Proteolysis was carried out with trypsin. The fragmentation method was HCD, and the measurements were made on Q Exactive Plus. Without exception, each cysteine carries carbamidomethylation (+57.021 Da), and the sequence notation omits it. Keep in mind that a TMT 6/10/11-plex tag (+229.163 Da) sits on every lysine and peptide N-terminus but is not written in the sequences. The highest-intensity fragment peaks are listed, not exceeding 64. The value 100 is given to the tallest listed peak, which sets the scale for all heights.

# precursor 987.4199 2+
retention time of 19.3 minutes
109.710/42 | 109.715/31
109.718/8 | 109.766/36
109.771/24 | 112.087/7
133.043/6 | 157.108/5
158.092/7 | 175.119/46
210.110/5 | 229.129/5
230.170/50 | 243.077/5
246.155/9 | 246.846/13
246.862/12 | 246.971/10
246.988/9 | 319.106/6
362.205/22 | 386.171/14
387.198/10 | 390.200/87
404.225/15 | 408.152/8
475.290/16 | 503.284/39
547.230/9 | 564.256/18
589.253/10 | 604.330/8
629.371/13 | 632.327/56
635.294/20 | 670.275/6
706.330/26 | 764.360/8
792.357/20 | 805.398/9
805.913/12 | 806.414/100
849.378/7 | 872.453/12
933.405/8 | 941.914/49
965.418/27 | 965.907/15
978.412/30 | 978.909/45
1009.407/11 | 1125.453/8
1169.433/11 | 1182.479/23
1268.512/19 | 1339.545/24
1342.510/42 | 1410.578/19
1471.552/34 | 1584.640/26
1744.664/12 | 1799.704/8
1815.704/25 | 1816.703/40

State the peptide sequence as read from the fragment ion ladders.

Precursor m/z 987.4199 at 2+ works out to 1972.825 Da neutral mass.

y series, read from the C-terminus, starting from water plus a proton (19.018):
y1 175.119: +156.101 = R
y2 246.155: +71.036 = A
y4 404.225: +158.070 = a gap consistent with A + S, or G + T
y5 564.256: +160.031 = C(+57.02)
y6 635.294: +71.038 = A
y7 706.330: +71.036 = A
y8 805.398: +99.068 = V
y10 1125.453: +320.055 = a gap consistent with C(+57.02) + C(+57.02)
y11 1182.479: +57.026 = G
y12 1342.510: +160.031 = C(+57.02)
y13 1471.552: +129.042 = E
y14 1584.640: +113.088 = L/I
The whole peptide (MH+) lies 389.19 above the last y ion, matching C(+57.02) with the terminal +229.16

b series (read from the N-terminus; start 1.007, a proton):
b1 390.200: +389.193 = C(+57.02) with the terminal +229.16
b2 503.284: +113.084 = L/I
b3 632.327: +129.043 = E
b4 792.357: +160.030 = C(+57.02)
b5 849.378: +57.021 = G
b6 1009.407: +160.029 = C(+57.02)
b7 1169.433: +160.026 = C(+57.02)
b8 1268.512: +99.079 = V
b9 1339.545: +71.033 = A
b10 1410.578: +71.033 = A
b ion 1799.704: +389.126 = residues left unassigned
Going from the last b ion to the whole peptide (MH+ minus water): 156.12 = R

These steps get as far as CLECGCCVAAC[gap 158.070]AR, leaving the gaps open. Read L as L or I.

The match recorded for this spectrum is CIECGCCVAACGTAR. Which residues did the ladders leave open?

GT weighs 158.069, for the gap of 158.070.
The whole peptide comes to 1972.825 Da, against 1972.825 measured.

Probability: 99%
Annotated peaks: y1 +R 175.12, y2 +A 246.16, y4 +GT 404.23, y5 +C 564.26, y6 +A 635.29, y7 +A 706.33, y8 +V 805.40, y10 +CC 1125.45, y11 +G 1182.48, y12 +C 1342.51, y13 +E 1471.55, y14 +I 1584.64, b1 +C 390.20, b2 +I 503.28, b3 +E 632.33, b4 +C 792.36, b5 +G 849.38, b6 +C 1009.41, b7 +C 1169.43, b8 +V 1268.51, b9 +A 1339.55, b10 +A 1410.58, b14 1799.70, y1-H2O 157.11, y1-NH3 158.09, y2-NH3 229.13, y4-NH3 387.20, y5-NH3 547.23, a1 362.21, a2 475.29, a3 604.33, a4 764.36, precursor-H2O^2 978.41, precursor-NH3^2 978.91, internal CGT 319.11, imm R-NH3 112.09, imm C(cam) 133.04, intact tag 230.17